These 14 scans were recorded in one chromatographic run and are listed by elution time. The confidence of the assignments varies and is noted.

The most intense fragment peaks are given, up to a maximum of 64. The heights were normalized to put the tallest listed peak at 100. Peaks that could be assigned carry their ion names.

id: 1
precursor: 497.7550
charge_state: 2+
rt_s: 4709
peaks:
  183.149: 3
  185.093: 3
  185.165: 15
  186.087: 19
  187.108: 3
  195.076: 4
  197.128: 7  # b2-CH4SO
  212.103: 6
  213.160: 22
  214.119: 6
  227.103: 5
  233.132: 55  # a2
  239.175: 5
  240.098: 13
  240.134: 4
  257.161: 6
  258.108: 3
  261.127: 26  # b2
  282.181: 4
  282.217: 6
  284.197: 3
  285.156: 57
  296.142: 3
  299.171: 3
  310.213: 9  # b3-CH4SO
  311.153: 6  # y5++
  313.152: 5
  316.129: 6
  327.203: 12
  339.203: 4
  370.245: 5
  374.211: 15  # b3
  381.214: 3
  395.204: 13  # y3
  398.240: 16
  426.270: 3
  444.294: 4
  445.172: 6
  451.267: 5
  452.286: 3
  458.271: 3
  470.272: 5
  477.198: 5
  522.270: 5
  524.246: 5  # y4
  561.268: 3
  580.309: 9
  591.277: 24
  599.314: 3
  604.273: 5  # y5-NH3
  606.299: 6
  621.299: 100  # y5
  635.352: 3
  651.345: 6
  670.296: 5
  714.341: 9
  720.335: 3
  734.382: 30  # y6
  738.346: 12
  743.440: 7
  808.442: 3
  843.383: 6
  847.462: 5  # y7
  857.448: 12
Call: M[+15.9949]IIPEYGR
ID confidence: 0.99
Other contenders: none in contention

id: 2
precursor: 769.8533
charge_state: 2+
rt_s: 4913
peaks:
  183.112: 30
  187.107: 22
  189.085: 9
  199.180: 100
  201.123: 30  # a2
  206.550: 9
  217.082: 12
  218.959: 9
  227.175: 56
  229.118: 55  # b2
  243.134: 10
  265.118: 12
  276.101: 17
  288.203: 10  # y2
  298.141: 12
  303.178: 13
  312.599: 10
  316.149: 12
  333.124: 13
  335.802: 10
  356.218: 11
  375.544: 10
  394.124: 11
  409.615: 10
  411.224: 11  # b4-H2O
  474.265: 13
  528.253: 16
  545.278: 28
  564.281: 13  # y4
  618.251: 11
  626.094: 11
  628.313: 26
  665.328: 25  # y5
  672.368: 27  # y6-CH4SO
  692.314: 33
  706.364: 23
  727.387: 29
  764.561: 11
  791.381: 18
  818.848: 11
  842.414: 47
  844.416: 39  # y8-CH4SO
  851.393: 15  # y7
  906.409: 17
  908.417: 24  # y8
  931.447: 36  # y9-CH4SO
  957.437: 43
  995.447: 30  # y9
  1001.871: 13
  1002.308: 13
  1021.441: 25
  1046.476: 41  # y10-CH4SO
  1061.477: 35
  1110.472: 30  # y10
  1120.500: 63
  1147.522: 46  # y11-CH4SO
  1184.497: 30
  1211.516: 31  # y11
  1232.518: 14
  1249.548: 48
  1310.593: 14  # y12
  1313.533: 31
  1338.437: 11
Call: LDVTDSGDATM[+15.9949]ELR
ID confidence: 0.99
Other contenders: none in contention
Likely co-fragmented peptide: LLEYDDVM[+15.9949]NQQR, 2+, precursor 770.36. Ions: b2 227.175, y2 303.178, b3 356.218, y4 545.278, y5 692.314, y6 791.381, y7 906.409, y8 1021.441, y9 1184.497, y10 1313.533

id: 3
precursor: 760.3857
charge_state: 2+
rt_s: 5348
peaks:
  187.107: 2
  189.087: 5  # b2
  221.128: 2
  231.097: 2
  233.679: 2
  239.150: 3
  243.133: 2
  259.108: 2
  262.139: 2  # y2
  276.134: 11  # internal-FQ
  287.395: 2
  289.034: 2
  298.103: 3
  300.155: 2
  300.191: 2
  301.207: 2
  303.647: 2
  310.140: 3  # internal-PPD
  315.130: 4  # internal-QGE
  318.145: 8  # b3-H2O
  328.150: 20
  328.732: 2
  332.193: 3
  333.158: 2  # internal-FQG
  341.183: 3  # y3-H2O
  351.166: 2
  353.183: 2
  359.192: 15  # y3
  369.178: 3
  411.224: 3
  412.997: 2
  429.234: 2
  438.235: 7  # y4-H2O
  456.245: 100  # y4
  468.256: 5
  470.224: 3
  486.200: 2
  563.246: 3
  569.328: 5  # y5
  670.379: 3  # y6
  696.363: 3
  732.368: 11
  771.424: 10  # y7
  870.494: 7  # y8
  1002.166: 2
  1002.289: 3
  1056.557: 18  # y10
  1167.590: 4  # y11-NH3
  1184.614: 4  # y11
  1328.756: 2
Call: STFQGEVTTLPPDK
ID confidence: 0.99
Other contenders: none in contention

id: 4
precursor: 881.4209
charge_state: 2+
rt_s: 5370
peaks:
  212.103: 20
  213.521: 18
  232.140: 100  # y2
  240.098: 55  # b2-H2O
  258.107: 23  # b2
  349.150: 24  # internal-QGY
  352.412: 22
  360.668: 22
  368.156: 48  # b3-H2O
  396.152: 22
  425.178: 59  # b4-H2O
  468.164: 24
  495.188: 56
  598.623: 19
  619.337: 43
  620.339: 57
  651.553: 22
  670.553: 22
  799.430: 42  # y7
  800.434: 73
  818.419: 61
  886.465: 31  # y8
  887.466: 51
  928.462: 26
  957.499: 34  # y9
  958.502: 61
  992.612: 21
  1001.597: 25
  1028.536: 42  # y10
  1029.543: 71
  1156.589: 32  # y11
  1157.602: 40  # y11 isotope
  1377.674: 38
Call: EQQGYQAASPELLDGR
ID confidence: 0.90
Other contenders: none in contention

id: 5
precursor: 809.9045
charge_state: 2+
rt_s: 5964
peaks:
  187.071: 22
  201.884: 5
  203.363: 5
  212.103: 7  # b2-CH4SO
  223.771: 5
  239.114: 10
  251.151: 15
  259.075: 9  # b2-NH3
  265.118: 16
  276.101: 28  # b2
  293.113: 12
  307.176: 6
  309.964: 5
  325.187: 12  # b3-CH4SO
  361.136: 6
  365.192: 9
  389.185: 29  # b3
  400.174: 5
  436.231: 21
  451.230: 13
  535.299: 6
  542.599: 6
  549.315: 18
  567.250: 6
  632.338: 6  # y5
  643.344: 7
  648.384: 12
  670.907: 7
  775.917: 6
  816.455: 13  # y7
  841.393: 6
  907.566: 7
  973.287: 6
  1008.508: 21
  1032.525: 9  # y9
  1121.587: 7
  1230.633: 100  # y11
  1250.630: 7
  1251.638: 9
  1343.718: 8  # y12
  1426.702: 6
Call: M[+15.9949]QLPTTDIAIQTDR
ID confidence: 0.90
Other contenders: none in contention

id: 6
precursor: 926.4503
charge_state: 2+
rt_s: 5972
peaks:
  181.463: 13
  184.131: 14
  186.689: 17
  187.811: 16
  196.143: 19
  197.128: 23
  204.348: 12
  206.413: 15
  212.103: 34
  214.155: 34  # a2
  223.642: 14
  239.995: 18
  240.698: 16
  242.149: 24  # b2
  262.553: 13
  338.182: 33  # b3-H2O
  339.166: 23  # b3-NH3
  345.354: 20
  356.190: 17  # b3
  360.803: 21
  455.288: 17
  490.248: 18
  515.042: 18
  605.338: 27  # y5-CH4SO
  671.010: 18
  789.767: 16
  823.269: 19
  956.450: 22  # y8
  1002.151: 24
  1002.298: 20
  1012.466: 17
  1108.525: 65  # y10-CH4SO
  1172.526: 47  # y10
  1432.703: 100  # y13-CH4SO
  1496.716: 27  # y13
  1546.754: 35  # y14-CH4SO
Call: QINPNISESAELM[+15.9949]YAR
ID confidence: 0.90
Other contenders: none in contention

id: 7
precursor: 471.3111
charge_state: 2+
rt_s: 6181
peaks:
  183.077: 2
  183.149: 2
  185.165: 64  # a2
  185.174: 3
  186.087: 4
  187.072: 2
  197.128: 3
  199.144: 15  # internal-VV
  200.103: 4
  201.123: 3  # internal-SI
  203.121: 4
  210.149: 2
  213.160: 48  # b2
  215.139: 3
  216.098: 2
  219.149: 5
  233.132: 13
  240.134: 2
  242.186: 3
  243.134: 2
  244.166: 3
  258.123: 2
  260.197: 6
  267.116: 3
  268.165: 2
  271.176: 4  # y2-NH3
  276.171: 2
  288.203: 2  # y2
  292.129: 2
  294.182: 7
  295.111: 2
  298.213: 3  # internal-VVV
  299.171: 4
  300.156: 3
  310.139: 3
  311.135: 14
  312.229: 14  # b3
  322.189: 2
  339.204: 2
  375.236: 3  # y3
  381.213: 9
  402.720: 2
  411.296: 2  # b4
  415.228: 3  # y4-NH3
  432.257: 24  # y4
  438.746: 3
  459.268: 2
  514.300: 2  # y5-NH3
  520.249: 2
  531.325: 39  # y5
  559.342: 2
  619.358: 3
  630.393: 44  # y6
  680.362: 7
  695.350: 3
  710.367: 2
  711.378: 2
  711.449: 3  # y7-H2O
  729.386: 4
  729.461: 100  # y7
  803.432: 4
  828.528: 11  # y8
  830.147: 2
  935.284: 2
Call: IVVVVGSIR
ID confidence: 0.99
Other contenders: none in contention

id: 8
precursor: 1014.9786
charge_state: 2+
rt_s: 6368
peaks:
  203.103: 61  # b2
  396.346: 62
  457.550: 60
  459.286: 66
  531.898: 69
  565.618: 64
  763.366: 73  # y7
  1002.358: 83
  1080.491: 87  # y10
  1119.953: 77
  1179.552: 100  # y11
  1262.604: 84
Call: TTSSNVLM[+15.9949]VSTEGGMEIEK
ID confidence: 0.60
Other contenders: none in contention

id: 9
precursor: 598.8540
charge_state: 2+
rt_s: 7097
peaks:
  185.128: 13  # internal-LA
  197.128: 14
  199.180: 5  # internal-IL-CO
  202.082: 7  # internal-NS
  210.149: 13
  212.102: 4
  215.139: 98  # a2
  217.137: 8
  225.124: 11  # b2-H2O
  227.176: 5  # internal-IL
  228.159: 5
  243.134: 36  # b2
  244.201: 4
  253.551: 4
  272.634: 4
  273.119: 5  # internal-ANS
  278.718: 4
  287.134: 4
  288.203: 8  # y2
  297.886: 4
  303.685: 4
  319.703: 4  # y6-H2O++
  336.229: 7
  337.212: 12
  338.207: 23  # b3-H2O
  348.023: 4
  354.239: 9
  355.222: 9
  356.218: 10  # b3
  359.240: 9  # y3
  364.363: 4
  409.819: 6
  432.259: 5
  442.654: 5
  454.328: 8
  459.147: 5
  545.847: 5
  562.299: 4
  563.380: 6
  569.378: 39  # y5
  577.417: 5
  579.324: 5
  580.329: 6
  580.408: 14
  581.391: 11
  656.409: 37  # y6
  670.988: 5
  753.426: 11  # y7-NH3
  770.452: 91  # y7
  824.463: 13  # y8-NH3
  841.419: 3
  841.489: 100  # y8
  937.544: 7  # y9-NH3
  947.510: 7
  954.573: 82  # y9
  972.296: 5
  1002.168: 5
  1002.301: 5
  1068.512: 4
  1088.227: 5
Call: EILANSPLAIR
ID confidence: 0.99
Other contenders: none in contention

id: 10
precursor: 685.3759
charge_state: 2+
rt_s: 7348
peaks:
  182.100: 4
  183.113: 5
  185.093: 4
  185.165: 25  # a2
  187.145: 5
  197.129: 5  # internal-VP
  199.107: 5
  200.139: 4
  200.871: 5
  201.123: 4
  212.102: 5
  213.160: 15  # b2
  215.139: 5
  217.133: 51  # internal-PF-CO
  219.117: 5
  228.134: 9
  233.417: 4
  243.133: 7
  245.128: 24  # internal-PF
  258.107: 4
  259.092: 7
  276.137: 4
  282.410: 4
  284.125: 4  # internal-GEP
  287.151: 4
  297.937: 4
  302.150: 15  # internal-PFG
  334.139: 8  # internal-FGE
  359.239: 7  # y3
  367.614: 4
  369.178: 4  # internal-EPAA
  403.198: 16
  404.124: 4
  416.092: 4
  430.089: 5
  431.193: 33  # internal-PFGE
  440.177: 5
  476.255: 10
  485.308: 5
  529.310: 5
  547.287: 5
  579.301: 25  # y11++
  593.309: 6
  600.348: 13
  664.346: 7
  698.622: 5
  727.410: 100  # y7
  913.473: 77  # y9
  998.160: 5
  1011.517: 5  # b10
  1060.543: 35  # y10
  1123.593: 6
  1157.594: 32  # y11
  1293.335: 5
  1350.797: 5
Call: IVPFGEPAAEALR
ID confidence: 0.90
Other contenders: none in contention

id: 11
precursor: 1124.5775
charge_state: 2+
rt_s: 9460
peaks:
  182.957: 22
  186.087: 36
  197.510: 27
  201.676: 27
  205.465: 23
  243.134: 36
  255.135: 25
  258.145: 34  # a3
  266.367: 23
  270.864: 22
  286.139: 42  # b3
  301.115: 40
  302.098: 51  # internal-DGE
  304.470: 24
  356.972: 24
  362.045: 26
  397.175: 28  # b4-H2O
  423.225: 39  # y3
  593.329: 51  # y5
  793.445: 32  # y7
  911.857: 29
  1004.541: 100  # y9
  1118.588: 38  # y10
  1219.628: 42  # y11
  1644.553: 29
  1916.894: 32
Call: LDGEVAALM[+15.9949]LTNPNTVGIFEK
ID confidence: 0.90
Other contenders: none in contention

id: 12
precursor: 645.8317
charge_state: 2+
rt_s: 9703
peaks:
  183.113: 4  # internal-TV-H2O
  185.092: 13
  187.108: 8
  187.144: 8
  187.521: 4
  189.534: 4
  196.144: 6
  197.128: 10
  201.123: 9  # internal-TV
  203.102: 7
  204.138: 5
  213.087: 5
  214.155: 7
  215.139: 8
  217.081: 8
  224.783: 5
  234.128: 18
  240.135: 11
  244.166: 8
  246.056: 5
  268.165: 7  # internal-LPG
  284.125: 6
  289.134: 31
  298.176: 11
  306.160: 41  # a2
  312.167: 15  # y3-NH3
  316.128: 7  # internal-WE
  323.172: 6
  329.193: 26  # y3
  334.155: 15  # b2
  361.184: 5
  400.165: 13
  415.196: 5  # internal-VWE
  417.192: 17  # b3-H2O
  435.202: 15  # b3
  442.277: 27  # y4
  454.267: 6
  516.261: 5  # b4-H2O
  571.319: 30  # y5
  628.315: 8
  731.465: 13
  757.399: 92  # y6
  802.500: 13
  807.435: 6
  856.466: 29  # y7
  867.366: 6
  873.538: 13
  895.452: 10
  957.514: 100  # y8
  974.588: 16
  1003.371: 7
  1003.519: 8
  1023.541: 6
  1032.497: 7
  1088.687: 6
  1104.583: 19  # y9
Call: WFTVWELPGR
ID confidence: 0.90
Other contenders: none in contention

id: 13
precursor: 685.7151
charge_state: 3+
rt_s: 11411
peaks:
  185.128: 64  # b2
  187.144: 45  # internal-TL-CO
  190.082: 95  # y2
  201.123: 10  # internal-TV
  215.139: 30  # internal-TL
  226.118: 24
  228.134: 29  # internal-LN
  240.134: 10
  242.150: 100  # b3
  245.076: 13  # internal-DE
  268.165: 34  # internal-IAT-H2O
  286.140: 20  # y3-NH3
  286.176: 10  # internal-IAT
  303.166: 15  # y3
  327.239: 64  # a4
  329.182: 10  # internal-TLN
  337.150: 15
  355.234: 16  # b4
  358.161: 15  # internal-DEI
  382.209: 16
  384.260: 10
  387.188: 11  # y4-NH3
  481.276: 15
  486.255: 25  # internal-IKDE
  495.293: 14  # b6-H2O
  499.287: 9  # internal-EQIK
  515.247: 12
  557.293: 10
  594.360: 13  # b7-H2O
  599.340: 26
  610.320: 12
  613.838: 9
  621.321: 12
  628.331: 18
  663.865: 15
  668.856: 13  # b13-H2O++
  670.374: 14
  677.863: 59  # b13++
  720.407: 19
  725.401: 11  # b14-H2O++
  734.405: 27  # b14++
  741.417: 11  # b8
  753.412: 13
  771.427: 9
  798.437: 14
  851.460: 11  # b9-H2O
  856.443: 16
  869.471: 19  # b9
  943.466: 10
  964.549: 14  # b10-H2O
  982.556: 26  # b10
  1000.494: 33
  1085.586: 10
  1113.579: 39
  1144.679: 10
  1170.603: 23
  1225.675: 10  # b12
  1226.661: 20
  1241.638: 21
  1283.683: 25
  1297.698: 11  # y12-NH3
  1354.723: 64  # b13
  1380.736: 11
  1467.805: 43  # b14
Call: IAGIGTVEQIKDEIIATLNG
ID confidence: 0.99
Other contenders: none in contention

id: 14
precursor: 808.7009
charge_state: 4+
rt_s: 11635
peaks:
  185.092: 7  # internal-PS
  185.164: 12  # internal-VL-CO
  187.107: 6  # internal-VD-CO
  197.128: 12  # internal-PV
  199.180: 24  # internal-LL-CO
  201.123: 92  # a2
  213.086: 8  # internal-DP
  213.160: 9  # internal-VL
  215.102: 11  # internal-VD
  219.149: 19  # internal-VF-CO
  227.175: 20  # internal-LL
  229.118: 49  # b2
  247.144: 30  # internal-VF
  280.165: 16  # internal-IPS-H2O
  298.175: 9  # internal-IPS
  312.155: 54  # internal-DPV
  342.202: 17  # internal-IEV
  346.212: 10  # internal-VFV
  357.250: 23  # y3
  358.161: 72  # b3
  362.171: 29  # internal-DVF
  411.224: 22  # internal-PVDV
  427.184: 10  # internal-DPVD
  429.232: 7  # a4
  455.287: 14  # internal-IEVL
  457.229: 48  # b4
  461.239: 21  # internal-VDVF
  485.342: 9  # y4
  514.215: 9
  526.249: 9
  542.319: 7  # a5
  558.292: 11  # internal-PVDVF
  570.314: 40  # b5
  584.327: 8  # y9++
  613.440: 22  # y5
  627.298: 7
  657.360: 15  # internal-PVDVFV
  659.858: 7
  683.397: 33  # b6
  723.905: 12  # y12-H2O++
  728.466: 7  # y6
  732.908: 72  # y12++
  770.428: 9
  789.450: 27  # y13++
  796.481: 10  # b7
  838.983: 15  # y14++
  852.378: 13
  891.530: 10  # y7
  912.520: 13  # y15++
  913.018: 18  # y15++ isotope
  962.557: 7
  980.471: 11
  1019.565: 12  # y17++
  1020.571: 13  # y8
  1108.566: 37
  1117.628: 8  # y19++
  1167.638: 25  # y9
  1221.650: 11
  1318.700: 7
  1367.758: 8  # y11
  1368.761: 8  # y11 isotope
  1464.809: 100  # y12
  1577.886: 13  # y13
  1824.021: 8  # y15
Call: DIEVLLLSDPVDVFVIPSIFEYDKKPLK
ID confidence: 0.99
Other contenders: none in contention

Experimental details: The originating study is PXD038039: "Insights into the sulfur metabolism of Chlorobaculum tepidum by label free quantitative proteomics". The sample is from Chlorobaculum tepidum TLS. Experimental condition: material: whole cell lysate; time: 40 hours post incubation. Digested with trypsin. The fragmentation method was HCD.